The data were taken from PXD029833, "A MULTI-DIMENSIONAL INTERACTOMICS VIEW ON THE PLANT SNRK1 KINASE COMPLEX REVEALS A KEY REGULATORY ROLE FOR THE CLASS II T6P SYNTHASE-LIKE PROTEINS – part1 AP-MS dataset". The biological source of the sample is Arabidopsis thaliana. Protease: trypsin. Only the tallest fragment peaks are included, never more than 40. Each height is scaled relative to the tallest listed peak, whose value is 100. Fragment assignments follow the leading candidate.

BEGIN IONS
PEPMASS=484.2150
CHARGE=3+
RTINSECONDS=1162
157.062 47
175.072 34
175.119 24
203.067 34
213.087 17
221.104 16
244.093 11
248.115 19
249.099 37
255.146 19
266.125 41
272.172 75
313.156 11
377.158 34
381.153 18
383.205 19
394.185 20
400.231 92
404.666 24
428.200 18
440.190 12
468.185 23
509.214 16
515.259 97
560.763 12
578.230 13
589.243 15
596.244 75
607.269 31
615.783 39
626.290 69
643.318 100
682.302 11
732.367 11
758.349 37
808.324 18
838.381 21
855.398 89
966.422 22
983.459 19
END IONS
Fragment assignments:
ion	m/z
y1 +R	175.119
y2 +P	272.172
y3 +Q	400.231
y4 +D	515.259
y5 +Q	643.318
y6 +D	758.349
y7 +P	855.398
y7^2	428.200
y8 +Q	983.459
y9^2 +H	560.763
y11^2 +DQ	682.302
b2 +SD	203.067
b4 +QH	468.185
b5 +Q	596.244
b7 +PD	808.324
b7^2	404.666
y2-NH3	255.146
y3-NH3	383.205
y5-NH3	626.290
y5-H2O^2	313.156
y8-NH3	966.422
y10-H2O^2	615.783
b5-H2O	578.230
a2	175.072
a4	440.190
PD internal	213.087
DQ internal	244.093
QH internal	266.125
DQH internal	381.153
QHQ internal	394.185
DQHQ internal	509.214
Candidate: SDQHQPDQDQPR [0.99]
PTMs: none | Chemical formula: C57H87N21O24 | Monoisotopic mass: 1449.6233 Da | Error: -0.1 ppm | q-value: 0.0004 | Observed mass: 1449.623 Da | Order taken from the database: none